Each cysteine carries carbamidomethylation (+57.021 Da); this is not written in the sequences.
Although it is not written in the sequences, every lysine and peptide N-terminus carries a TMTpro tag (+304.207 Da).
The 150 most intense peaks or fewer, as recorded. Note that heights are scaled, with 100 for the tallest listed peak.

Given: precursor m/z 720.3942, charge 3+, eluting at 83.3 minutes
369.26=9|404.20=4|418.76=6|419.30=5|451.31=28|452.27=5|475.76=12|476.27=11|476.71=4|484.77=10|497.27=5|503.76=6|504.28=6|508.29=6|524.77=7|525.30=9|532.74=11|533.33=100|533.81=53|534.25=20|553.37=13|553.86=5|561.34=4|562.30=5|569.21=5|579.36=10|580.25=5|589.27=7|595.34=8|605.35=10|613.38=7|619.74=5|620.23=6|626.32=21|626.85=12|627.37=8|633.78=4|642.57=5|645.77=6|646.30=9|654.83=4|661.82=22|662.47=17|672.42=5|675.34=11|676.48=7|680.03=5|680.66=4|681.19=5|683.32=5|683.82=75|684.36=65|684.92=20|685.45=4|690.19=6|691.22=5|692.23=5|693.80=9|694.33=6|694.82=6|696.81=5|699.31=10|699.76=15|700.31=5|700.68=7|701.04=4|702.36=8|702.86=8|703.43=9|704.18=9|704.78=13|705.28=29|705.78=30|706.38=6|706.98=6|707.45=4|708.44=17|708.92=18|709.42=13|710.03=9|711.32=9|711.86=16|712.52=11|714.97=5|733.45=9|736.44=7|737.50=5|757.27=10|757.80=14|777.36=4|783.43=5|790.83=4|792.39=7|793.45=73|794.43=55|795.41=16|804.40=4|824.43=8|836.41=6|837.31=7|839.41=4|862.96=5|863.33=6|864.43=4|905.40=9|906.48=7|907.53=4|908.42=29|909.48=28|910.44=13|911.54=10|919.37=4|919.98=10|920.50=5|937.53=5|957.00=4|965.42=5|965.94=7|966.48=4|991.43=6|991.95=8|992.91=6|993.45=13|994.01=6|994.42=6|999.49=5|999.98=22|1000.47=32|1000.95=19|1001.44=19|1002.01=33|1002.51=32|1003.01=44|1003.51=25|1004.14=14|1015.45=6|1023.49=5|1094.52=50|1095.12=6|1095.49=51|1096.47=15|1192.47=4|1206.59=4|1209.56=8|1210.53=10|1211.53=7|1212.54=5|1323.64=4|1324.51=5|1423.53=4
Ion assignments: 646.30 (y5), 793.45 (y6), 908.42 (y7), 1023.49 (y8), 1094.52 (y9), 1209.56 (y10), 605.35 (y10^2+), 1323.64 (y11), 662.47 (y11^2+), 711.86 (y12^2+), 369.26 (b1^2+), 475.76 (b3^2+), 533.33 (b4^2+), 626.32 (b6^2+), 683.82 (b7^2+), 757.80 (b8^2+), 919.98 (b11^2+), 993.45 (b12^2+)
Candidates, best first:
1. KVNN(deam)ADDFPNLFR | fairly confident
PTMs: deamidation on N4
Theoretical neutral mass: 2158.1668 Da
Precursor mass error: -2.8 ppm
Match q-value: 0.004
Protein match: Acetyl-CoA carboxylase 1 (ACACA, Q13085)
Position in protein: 323-335
Taxon: Homo sapiens
Stretches of unproven order: P9-L11

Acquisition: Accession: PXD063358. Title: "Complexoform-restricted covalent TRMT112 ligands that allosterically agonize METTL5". Sample source (organism): Homo sapiens. Sample conditions: strain: Ramos; material: cells; extract: streptavidin enrichment of probe-labelled proteins (protein-directed ABPP); method: TMT multiplex, MS3, Orbitrap; multiplexed conditions: DMSO or competitors FWG-1A, FWG-1B, FWG-2A, FWG-2B (50 µM, 3 h) followed by alkyne probes FWG-3A, FWG-3B, FWG-4A, FWG-4B (10 µM, 1 h); fraction: 08. Proteins were cut into peptides with trypsin. The spectra were recorded with CID fragmentation. MS2 resolution: low (0.5 m/z tolerance).